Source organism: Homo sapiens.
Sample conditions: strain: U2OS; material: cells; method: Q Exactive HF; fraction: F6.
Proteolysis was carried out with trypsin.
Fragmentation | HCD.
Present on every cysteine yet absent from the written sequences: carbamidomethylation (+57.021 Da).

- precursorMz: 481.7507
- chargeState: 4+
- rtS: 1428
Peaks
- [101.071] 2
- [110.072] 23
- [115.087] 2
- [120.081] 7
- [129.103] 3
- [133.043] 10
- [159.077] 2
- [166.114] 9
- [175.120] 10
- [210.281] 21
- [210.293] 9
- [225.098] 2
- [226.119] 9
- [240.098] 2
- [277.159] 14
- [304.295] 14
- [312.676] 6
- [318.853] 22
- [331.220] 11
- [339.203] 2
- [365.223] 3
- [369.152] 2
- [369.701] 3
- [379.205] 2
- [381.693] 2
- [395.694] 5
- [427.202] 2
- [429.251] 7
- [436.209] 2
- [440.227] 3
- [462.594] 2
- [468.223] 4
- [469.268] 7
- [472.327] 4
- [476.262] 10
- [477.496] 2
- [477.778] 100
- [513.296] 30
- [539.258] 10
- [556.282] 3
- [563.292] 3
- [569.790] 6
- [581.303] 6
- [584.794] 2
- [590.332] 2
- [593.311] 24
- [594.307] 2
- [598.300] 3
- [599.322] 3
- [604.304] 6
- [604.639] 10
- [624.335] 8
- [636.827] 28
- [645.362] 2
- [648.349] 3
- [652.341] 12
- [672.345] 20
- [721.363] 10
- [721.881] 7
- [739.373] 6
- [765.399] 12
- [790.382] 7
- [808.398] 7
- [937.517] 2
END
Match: LGSHSVASCAPQLLGDRR (99%)
Calculated mass: 1922.9745 Da | Bond coverage: 13 of 17 | Protein match: Zinc finger CCCH domain-containing protein 3 (ZC3H3, Q8IXZ2) | Species: Homo sapiens | Residues whose order the peaks leave open: G2-S3, L13-D16
Ions assigned: {"Imm-Q": 101.071, "Imm-H": 110.072, "Imm-C(cam)": 133.043, "AS internal": 159.077, "y2++": 166.114, "y1": 175.120, "SH internal": 225.098, "PQ internal": 226.119, "y8+++": 318.853, "y2": 331.220, "PQL internal": 339.203, "y6++": 365.223, "GSHS internal": 369.152, "y7++": 429.251, "y8-NH3++": 469.268, "p-NH3++++": 477.496, "y8++": 477.778, "y9++": 513.296, "y15+++": 556.282, "b6-H2O": 563.292, "b6": 581.303, "y10-NH3++": 584.794, "y10++": 593.311, "y5-NH3": 599.322, "y17+++": 604.304, "y17+++ isotope": 604.639, "PQLLGD internal": 624.335, "y11++": 636.827, "b7": 652.341, "y12++": 672.345, "b8-H2O": 721.363, "y13++": 721.881, "b8": 739.373, "y14++": 765.399, "y8-NH3": 937.517}